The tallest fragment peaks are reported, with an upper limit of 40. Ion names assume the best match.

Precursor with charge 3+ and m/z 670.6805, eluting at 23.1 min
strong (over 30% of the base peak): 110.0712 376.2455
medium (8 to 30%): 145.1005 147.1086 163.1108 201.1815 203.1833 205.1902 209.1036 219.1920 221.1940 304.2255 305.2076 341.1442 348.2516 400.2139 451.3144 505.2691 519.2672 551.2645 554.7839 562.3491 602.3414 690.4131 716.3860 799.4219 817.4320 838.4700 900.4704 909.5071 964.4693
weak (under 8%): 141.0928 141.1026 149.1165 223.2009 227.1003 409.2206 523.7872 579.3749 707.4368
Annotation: imm(H) at 110.0712, internal HA at 209.1036, internal PE at 227.1003, internal PEN at 341.1442, a1 at 348.2516, b1 at 376.2455, y1 at 451.3144, y6²⁺ at 523.7872, b7²⁺ at 551.2645, y2-NH3 at 562.3491, y2 at 579.3749, b3 at 602.3414, y3-NH3 at 690.4131, y3 at 707.4368, b4 at 716.3860, b5-H2O at 799.4219, b5 at 817.4320, y4 at 838.4700, b6-CH4SO at 900.4704, y5 at 909.5071, b6 at 964.4693
ID: (itraq8)-APENTM(ox)HAMQQK(itraq8) 0.99
Modified residues: an iTRAQ 8-plex tag on the N-terminus, oxidation on M6 and an iTRAQ 8-plex tag on K12
Molecular formula: C70[13C]14H140N24[15N]2O26S2
Calculated monoisotopic mass: 2009.0284 Da
Intensity explained: 65%
Bonds covered: 10 of 11
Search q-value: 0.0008
From protein: Actinin alpha 1 (ACTN1, A0A452ETN5)
Protein positions: 301-312
Taxon: Capra hircus
Precursor neutral mass: 2009.020 Da
Residues whose order the peaks leave open: P2-E3

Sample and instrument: The origin of the sample is Capra hircus. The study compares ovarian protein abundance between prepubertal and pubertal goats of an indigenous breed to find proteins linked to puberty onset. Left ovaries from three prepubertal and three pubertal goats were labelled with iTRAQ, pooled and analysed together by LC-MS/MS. Experimental condition: strain: Anhui white goat; material: ovary; itraq mix: prepubertal and pubertal ovaries. Protein cleavage by trypsin. The experiment used Q Exactive HF as its mass spectrometer.